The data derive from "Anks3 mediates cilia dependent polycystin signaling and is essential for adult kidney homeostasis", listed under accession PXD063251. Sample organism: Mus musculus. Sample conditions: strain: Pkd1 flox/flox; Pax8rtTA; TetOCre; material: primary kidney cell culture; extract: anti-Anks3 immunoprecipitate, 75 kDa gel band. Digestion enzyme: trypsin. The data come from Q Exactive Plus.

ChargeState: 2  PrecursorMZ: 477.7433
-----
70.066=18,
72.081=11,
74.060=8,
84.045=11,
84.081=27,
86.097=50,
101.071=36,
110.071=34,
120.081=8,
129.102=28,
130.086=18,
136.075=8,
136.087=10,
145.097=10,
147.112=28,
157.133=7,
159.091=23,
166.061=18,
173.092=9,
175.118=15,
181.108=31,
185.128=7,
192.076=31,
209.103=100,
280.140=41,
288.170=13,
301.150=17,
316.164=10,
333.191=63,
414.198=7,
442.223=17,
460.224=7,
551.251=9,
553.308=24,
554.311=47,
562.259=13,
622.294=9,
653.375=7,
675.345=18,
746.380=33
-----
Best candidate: AHALGGDWK (99%)
Modifications: none | Elemental formula: C43H63N13O12 | Calculated monoisotopic mass: 953.4719 Da | Mass error: +0.1 ppm | Intensity explained: 63% | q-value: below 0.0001 | Protein match: Polynucleotide 5'-hydroxyl-kinase NOL9 (Nol9, Q3TZX8) | Observed mass: 953.472 Da | Order not shown by the fragments: G5-D7
Assignments: [(84.081, "immonium K-NH3"), (86.097, "immonium L/I"), (110.071, "immonium H"), (129.102, "y1-H2O"), (130.086, "y1-NH3"), (147.112, "y1"), (157.133, "int. AL-CO"), (159.091, "immonium W"), (181.108, "a2"), (185.128, "int. AL"), (209.103, "b2"), (280.140, "b3"), (316.164, "y2-NH3"), (333.191, "y2"), (442.223, "y8++"), (562.259, "y5"), (622.294, "b7"), (675.345, "y6"), (746.380, "y7")]